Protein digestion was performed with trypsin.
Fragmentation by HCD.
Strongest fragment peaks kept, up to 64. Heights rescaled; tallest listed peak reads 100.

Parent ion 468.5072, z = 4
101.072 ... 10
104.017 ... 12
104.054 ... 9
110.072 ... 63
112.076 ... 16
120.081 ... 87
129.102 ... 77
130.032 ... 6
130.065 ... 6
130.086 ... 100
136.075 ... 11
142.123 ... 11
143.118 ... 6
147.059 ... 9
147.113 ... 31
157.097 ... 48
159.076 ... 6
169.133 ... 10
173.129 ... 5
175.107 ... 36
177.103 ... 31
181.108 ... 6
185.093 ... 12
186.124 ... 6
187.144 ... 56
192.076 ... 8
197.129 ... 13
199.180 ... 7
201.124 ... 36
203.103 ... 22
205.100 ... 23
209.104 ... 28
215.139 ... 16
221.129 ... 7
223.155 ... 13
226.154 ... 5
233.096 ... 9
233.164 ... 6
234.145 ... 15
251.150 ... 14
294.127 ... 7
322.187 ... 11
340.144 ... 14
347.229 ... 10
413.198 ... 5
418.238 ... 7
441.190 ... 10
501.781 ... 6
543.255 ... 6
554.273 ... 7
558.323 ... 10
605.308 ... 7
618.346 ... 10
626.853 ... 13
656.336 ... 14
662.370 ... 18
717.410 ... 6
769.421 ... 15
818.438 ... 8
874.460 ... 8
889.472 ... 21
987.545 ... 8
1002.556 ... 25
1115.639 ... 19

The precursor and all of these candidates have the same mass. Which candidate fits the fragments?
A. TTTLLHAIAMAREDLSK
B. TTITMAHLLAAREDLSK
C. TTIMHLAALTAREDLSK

The answer is B, TTITMAHLLAAREDLSK. b and y ions that find a matching peak: 5 for A, 13 for B and 5 for C.

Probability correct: 99%
Fragment assignments:
147.113	y1
234.145	y2
347.229	y3
818.438	y7
889.472	y8
1002.556	y9
501.781	y9++
1115.639	y10
558.323	y10++
626.853	y11++
418.238	y11+++
662.370	y12++
203.103	b2
129.102	y1-H2O
130.086	y1-NH3
185.093	b2-H2O
175.107	a2
322.187	int AHL
340.144	int MAH
441.190	int TMAH
104.054	immonium M
110.072	immonium H